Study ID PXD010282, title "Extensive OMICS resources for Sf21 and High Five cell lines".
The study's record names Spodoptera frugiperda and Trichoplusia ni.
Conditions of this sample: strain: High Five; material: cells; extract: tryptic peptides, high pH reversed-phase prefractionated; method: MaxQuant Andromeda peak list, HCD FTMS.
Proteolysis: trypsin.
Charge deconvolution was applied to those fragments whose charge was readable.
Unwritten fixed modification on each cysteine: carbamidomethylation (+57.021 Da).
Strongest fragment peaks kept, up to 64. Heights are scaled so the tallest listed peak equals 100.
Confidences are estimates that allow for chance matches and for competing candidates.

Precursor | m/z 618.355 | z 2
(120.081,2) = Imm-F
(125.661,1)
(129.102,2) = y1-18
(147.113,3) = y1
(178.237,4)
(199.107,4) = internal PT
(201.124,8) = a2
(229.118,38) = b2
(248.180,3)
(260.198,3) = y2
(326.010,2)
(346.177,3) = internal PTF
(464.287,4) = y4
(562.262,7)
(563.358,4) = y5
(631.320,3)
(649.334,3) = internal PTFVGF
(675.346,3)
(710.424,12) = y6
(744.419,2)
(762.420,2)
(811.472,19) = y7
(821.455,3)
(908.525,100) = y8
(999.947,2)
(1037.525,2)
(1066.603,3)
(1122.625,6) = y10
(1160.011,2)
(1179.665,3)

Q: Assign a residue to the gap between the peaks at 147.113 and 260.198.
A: The gap equals 113.085 and corresponds to leucine or isoleucine (L/I), which has a residue mass of 113.084.

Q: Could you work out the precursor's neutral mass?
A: The calculation (m/z − 1.00728) × 2 returns 1234.695 Da.

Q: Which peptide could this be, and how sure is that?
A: IDVPTFVGFLK (high, 99%)

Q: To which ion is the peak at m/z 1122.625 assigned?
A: The peak at m/z 1122.625 comes from y10, that is, the last 10 residues (DVPTFVGFLK), charge 1+.

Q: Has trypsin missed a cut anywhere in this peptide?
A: None present.